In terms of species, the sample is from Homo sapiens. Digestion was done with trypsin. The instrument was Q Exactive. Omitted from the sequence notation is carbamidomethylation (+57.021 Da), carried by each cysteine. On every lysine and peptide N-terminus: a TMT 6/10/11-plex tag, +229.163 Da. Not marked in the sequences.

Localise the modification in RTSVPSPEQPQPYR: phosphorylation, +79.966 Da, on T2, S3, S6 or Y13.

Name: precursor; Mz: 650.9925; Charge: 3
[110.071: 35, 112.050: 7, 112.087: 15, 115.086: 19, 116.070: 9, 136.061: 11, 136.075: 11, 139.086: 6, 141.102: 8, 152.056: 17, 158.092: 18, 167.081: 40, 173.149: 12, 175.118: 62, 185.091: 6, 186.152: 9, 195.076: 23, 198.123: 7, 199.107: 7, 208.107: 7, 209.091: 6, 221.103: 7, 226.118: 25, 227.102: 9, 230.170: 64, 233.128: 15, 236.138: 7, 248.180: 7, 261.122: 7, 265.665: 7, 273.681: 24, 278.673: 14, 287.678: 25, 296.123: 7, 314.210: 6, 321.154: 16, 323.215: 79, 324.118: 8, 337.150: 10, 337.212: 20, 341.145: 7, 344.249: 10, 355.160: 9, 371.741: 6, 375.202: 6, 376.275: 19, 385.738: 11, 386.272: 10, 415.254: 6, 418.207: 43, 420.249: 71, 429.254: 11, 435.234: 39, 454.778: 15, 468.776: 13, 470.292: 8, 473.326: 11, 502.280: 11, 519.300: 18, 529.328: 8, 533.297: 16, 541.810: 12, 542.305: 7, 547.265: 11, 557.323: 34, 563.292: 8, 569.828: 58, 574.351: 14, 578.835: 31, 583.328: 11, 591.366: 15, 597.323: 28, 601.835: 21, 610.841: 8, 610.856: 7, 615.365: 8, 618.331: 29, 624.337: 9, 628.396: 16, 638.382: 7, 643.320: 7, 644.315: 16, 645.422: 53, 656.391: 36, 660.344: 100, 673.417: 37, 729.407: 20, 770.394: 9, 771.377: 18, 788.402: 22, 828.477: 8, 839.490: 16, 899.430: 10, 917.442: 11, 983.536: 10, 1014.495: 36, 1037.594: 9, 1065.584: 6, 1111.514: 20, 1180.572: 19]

Agreement with b3(2+) at 287.678, b4(2+) at 337.212 and b4 at 673.417 is found for S6 but not for S3. The modification must be on S6, not on T2, to fit b3(2+) at 287.678, b4(2+) at 337.212 and b4 at 673.417. What is seen for y3 at 435.234, y5 at 660.344 and y8 at 1014.495 fits S6 and does not fit Y13. S6 carries the modification: RTSVPS[Phospho]PEQPQPYR.

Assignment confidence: 0.99
Peak annotations: imm(R-17) at 112.087; imm(Y) at 136.075; y1-17 at 158.092; y1 at 175.118; int. QP-28 at 198.123; int. PE-28 at 199.107; int. PE-18 at 209.091; int. QP at 226.118; int. PE at 227.102; cleaved tag at 230.170; int. PY-28 at 233.128; int. PY at 261.122; b3-18(2+) at 278.673; b3(2+) at 287.678; y2-17 at 321.154; int. PEQ-18 at 337.150; b4(2+) at 337.212; int. PEQ at 355.160; b5(2+) at 385.738; b1 at 386.272; y3-17 at 418.207; b6-98(2+) at 420.249; y3 at 435.234; b7-98(2+) at 468.776; b2-17 at 470.292; b8-98(2+) at 533.297; b3-17 at 557.323; y4 at 563.292; b3 at 574.351; b9-98(2+) at 597.323; precursor-98(3+) at 618.331; y5-17 at 643.320; a4 at 645.422; b4-17 at 656.391; y5 at 660.344; b4 at 673.417; y6-17 at 771.377; y6 at 788.402; b6-98 at 839.490; y7-18 at 899.430; y7 at 917.442; y8 at 1014.495; b8-98 at 1065.584; y10-98 at 1180.572